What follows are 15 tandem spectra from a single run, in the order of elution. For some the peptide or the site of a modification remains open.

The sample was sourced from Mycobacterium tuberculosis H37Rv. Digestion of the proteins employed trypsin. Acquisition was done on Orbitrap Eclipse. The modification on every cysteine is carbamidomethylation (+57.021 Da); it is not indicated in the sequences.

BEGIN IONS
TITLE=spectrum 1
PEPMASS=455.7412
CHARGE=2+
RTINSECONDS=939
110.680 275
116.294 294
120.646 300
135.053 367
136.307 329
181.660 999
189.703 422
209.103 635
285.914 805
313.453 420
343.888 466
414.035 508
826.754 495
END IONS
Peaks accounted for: -
Top candidate: no peptide assigned

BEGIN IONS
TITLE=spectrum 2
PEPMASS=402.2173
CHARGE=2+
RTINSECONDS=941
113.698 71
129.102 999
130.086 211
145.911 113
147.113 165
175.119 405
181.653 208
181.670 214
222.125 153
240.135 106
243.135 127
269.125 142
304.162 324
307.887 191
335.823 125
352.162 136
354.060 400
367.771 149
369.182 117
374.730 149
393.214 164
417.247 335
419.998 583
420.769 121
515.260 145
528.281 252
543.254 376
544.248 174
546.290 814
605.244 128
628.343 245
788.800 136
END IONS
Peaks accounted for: y1 175.119 | y3 417.247 | y2 304.162 | p-H2O++ 393.214 | b2 243.135 | b4-H2O 369.182
Top candidate: (ac)-SISGIER
Match probability: 60%
Also possible: nothing close

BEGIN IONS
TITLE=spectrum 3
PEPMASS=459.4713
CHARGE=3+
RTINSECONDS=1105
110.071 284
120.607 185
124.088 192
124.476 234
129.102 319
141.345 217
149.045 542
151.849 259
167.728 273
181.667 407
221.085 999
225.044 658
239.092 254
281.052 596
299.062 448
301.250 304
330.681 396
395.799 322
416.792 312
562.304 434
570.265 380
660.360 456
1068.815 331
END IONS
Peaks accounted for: -
Top candidate: no confident match

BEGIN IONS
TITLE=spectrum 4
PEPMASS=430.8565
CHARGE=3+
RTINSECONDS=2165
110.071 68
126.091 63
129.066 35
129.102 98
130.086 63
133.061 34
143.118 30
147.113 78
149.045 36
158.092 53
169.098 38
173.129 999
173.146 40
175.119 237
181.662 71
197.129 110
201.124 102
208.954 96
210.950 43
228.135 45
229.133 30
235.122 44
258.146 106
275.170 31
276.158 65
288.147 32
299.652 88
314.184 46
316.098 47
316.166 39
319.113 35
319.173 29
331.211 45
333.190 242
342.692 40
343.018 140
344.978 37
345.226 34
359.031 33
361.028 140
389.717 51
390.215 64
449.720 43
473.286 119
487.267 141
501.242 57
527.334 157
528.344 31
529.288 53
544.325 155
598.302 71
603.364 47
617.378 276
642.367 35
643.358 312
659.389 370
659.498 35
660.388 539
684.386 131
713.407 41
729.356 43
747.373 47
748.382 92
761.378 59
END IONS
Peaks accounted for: -
Top candidate: not identified

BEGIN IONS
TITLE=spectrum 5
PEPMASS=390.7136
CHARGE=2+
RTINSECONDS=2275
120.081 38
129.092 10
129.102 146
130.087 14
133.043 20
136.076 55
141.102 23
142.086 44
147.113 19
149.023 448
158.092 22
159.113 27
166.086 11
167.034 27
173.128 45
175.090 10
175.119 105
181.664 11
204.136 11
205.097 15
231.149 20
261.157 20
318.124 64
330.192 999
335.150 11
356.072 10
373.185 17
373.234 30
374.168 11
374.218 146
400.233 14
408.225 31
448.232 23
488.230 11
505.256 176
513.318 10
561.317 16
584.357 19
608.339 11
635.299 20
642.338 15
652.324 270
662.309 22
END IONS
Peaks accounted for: -
Top candidate: unidentified

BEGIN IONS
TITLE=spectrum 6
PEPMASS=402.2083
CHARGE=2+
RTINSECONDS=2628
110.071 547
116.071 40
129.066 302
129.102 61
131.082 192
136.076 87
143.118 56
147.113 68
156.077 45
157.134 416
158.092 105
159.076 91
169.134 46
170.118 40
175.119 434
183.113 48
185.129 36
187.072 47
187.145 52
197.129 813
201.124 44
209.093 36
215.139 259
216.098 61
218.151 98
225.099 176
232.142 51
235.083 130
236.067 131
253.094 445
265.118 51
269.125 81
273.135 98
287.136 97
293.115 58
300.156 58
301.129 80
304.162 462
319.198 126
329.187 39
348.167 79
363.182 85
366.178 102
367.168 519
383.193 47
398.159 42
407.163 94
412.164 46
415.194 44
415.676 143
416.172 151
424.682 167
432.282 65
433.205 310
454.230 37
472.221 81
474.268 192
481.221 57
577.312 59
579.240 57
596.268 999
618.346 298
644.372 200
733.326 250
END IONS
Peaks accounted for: -
Top candidate: no reliable match

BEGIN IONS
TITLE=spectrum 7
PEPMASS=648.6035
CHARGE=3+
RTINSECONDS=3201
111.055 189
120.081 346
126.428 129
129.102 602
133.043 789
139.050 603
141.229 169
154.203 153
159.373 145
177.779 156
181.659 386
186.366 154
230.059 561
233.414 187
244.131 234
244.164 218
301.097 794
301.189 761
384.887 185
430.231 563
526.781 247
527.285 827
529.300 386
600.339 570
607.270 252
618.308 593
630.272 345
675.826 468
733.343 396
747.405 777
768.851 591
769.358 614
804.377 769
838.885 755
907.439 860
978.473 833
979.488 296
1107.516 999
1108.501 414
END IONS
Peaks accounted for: -
Top candidate: unassigned

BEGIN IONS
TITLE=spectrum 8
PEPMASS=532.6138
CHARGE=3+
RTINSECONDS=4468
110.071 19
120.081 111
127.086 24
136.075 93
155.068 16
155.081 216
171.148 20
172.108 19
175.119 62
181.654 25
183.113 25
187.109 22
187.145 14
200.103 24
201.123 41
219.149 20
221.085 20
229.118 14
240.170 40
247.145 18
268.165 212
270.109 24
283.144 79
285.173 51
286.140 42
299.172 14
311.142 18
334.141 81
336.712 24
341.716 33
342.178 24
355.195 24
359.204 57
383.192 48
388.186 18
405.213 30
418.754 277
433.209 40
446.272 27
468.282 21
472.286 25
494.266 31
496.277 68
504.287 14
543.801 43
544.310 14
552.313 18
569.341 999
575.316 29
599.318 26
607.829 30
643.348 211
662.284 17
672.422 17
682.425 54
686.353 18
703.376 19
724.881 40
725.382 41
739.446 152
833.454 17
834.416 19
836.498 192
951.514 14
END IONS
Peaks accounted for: y11++ 643.348 | F immonium 120.081 | Y immonium 136.075 | a2 283.144 | y1 175.119 | y9++ 543.801 | y12++ iso1 725.382 | y12++ 724.881 | y8++ 494.266 | y10++ 607.829 | y10-NH3++ 599.318 | y5++ 336.712 | b2 311.142 | y5 672.422
Top candidate: FYAQVAEDEVLRR
Match probability: 85%
Also possible: nothing close
Calculated mass: 1594.8104 Da
Mass error: +5.8 ppm
Protein match: Group 2 truncated hemoglobin GlbO (glbO, P9WN23)
Protein's organism: Mycobacterium tuberculosis
Order not fixed by the main ion series: A6-D8, E9-R12
Probably co-isolated: LDPGLPLPSR/2 at m/z 532.81, with b2 229.118 | y3 359.204 | b4 383.192 | y4 472.286 | b5 496.277 | y5 569.341 | y6 682.425 | y7 739.446 | y8 836.498

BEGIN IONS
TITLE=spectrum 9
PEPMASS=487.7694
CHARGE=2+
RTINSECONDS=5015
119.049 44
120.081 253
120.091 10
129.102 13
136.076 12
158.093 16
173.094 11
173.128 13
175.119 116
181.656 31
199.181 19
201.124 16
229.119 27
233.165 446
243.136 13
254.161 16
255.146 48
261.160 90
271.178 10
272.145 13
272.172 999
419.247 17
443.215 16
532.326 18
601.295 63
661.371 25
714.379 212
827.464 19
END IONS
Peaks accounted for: y2 272.172 | a2 233.165 | F immonium 120.081 | y6 714.379 | y1 175.119 | b2 261.160 | y5 601.295 | y2-NH3 255.146 | internal-LD 229.119 | y7 827.464 | internal-LD-CO 201.124 | internal-LDVD 443.215 | y2-H2O 254.161 | y1-NH3 158.093
Top candidate: FILDVDPR
Match probability: 90%
Also possible: nothing close
Calculated mass: 973.5233 Da
Mass error: +1.0 ppm
Protein match: Mce-family protein Mce1A (mce1A, Q79FZ9)
Protein's organism: Mycobacterium tuberculosis
Order not fixed by the main ion series: D4-D6

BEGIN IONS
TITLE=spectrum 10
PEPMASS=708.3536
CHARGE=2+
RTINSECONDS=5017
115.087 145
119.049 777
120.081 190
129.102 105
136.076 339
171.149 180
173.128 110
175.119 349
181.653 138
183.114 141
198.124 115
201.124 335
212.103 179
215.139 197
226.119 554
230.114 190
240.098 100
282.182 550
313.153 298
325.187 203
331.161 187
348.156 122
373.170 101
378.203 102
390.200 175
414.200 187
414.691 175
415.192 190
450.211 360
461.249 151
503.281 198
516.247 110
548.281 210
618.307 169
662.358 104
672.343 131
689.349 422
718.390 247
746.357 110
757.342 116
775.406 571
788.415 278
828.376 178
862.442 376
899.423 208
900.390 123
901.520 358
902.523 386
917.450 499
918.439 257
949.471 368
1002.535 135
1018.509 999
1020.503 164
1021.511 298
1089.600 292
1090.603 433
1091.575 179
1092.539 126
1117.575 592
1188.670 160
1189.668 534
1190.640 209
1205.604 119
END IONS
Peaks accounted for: -
Top candidate: none found
A peptide near this m/z would explain some peaks: LSVVTEVADIQDK/2 at m/z 708.88, with b2 201.124 | y3 390.200 | y4 503.281 | y5 618.307 | y6 689.349 | y7 788.415 | y9 1018.509 | y10 1117.575

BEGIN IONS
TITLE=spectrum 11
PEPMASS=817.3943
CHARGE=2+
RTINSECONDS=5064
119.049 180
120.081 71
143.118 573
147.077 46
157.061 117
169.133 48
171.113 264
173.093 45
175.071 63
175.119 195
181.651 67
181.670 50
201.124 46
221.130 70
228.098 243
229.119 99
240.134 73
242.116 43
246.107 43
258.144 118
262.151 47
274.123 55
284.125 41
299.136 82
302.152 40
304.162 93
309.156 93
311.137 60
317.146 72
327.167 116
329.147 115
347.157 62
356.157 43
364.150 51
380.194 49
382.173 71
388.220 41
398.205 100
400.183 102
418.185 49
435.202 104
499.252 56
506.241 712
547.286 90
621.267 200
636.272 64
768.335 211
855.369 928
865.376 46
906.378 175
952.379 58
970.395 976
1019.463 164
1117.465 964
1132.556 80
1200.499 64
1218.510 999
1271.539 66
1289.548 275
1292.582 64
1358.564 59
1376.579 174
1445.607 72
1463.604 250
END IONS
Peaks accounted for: y1 175.119 | y8 906.378 | y9 1019.463 | b2 229.119 | y5 547.286 | y10 1132.556 | y11 1292.582 | y2 262.151 | a2 201.124
Top candidate: VELCLIDEDGVESR
Match probability: 90%
Also possible: nothing close
Calculated mass: 1632.7665 Da
Mass error: +4.6 ppm
Protein match: Glycogen operon protein GlgX homolog (glgX, P9WQ25)
Protein's organism: Mycobacterium tuberculosis
Order not fixed by the main ion series: V1-E2, D7-D9, G10-E12
Probably co-isolated: AVSSATFDSFDAMER/2 at m/z 817.36, with b2 171.113 | b3 258.144 | y2 304.162 | y3 435.202 | y4 506.241 | y5 621.267 | y6 768.335 | y7 855.369 | y8 970.395 | y9 1117.465 | y10 1218.510 | y11 1289.548 | y12 1376.579 | y13 1463.604

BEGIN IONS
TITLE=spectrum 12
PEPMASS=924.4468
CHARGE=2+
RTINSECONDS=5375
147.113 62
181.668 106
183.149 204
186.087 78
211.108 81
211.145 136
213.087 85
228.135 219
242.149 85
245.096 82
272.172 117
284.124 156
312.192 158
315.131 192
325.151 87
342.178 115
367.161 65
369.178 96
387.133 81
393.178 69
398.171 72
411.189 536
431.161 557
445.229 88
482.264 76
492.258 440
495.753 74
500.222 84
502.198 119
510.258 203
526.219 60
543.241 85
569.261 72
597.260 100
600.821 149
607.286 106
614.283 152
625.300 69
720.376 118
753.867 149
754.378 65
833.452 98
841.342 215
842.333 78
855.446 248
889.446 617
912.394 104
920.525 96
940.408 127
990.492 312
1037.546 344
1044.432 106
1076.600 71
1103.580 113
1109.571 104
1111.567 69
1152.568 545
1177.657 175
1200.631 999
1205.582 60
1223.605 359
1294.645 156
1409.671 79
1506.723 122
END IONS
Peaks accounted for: -
Top candidate: unknown
A peptide near this m/z would explain some peaks: LNNPDAANGFILDGYPR/2 at m/z 923.96, with b2 228.135 | y2 272.172 | b3 342.178 | y4 492.258 | y5 607.286 | y7 833.452 | y9 1037.546

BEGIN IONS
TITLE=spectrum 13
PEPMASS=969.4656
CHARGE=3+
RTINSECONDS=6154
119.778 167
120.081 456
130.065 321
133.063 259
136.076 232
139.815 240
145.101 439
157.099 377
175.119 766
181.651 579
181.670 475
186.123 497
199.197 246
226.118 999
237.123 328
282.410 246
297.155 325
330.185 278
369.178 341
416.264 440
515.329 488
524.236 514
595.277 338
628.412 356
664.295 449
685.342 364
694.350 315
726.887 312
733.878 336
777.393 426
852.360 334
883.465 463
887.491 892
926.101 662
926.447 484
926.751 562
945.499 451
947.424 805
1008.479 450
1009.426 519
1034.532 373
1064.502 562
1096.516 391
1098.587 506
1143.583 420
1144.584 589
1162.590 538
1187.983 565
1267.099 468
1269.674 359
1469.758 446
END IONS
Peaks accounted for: -
Top candidate: not identified

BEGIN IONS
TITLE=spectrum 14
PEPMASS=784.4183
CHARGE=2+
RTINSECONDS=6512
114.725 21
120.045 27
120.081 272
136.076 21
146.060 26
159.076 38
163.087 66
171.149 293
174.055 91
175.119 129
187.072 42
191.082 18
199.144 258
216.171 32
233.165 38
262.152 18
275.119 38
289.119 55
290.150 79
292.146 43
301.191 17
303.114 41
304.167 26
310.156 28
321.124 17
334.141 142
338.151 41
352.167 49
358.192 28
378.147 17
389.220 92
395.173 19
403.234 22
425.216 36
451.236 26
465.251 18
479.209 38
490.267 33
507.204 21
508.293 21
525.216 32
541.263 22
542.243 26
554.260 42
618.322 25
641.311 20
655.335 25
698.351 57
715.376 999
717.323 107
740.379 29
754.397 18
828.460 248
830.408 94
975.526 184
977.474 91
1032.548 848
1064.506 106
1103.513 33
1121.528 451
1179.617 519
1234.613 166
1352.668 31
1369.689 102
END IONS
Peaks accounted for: -
Top candidate: unidentified
A peptide near this m/z would explain some peaks: DAFLGSFLYEYSR/2 at m/z 784.38, with y1 175.119 | b2 187.072 | y2 262.152 | b3 334.141 | y3 425.216 | y4 554.260 | y5 717.323 | y6 830.408 | y7 977.474 | y8 1064.506 | y9 1121.528 | y10 1234.613

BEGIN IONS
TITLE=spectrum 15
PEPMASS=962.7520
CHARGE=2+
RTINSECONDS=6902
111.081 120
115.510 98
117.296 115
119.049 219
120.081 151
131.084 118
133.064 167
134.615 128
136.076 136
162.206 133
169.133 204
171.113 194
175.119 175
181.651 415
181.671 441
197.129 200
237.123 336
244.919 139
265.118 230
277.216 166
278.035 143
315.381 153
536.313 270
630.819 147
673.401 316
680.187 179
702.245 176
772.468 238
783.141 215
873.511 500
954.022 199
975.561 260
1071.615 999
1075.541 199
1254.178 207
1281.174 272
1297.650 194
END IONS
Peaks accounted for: -
Top candidate: no reliable match